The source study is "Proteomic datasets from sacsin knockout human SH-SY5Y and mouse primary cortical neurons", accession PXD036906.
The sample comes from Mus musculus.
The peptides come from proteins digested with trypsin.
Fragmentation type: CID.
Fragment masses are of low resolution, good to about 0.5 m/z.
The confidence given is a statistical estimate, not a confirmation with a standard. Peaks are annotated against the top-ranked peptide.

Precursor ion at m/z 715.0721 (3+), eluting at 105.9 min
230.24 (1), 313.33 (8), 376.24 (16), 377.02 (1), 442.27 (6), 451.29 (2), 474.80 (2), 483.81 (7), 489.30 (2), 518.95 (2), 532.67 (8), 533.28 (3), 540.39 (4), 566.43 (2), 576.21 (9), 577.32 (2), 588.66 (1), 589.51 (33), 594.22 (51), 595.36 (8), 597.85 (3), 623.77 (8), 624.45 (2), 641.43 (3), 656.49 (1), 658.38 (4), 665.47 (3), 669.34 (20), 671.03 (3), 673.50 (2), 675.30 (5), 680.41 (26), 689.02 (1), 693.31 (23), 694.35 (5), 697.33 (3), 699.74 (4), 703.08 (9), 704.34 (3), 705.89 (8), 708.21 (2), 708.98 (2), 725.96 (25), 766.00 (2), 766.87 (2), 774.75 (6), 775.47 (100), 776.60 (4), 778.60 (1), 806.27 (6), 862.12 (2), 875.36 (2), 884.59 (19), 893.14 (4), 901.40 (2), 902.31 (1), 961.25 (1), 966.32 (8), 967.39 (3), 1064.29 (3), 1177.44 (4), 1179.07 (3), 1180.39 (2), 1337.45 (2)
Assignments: 376.24 is y1, 442.27 is b2, 483.81 is y5++, 532.67 is b8++, 540.39 is y6++, 576.21 is y2-H2O, 589.51 is b9++, 594.22 is y2, 595.36 is y2 isotope, 658.38 is a4, 669.34 is b10++, 675.30 is y3-H2O, 693.31 is y3, 694.35 is y3 isotope, 725.96 is b11++, 775.47 is b12++, 806.27 is y4, 875.36 is b13-H2O++, 884.59 is b13++, 901.40 is b7, 966.32 is y5, 967.39 is y5 isotope, 1177.44 is b9
Putative peptide: (tmt)-VIFPGTGYLC(cam)LVW(diox)K(tmt) (90%)
Modifications: a TMT 6/10/11-plex tag on the N-terminus, carbamidomethylation on C10, dioxidation on W13 and a TMT 6/10/11-plex tag on K14
Molecular formula: C97[13C]8H161N19[15N]2O24S
Error: -0.4 ppm
Matched intensity: 72%
Cleavages seen: 8 of 13
Organism: Mus musculus
Measured neutral mass: 2142.194 Da
Order taken from the database: V1-I2, F3-G7